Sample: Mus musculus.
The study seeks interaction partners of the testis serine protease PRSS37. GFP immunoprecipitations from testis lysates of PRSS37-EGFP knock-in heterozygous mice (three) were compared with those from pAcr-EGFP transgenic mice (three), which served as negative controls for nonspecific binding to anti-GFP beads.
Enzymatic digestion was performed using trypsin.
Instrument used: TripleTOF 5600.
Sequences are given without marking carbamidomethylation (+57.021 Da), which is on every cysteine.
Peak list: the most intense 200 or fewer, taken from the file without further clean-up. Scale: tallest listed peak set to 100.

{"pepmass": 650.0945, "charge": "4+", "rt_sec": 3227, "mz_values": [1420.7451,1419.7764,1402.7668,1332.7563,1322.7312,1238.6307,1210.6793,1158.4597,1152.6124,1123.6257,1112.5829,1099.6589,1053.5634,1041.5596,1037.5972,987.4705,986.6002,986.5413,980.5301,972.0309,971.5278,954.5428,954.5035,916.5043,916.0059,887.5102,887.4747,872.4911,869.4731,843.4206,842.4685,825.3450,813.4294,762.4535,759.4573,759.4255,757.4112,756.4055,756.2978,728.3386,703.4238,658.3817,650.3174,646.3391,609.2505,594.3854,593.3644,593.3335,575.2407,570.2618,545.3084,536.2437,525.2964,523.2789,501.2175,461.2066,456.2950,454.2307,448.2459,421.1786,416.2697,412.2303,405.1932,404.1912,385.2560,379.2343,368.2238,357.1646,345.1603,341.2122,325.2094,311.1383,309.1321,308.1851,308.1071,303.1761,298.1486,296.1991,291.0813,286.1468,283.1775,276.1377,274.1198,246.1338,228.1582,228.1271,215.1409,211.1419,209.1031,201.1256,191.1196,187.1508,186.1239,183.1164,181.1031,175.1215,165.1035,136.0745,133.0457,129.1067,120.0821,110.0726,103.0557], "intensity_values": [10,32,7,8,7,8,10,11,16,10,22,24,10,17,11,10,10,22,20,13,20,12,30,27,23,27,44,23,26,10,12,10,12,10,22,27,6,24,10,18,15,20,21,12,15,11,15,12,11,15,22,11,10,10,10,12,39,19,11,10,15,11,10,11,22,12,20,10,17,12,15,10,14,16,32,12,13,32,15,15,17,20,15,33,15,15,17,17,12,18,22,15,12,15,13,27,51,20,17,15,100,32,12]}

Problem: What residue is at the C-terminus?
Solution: Arginine (R).

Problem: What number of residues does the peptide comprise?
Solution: Length: 23 residues.

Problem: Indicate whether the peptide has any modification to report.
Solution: The answer is no.

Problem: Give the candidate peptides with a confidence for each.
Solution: FCLAFQSPARPPLASPTYHAPLR
How sure: confident

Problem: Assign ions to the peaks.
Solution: 120.0821 [imm F] | 456.2950 [y4] | 1419.7764 [y13] | 110.0726 [imm H] | 308.1071 [b2] | 954.5035 [y8] | 175.1215 [y1] | 916.5043 [y17 2+ M+1] | 756.4055 [y6] | 872.4911 [y16 2+] | 916.0059 [y17 2+] | 1112.5829 [y10] | 385.2560 [y3] | 368.2238 [y3-NH3] | 136.0745 [imm Y] | 971.5278 [y18-NH3 2+] | 1041.5596 [y9] | 345.1603 [int. CLA] | 593.3644 [y5] | 972.0309 [y18-NH3 2+ M+1] | 813.4294 [b15-H2O 2+] | 379.2343 [int. PPLA] | 412.2303 [int. SPAR] | 1053.5634 [y19 2+] | 1322.7312 [y12] | 1402.7668 [y13-NH3] | 757.4112 [y6 M+1]

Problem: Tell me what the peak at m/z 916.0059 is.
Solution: Peak at m/z 916.0059, assigned y17 2+: the last 17 residues (SPARPPLASPTYHAPLR), charge 2+.

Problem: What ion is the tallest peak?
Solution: The peak at m/z 120.0821 belongs to imm F, i.e. the immonium ion of phenylalanine.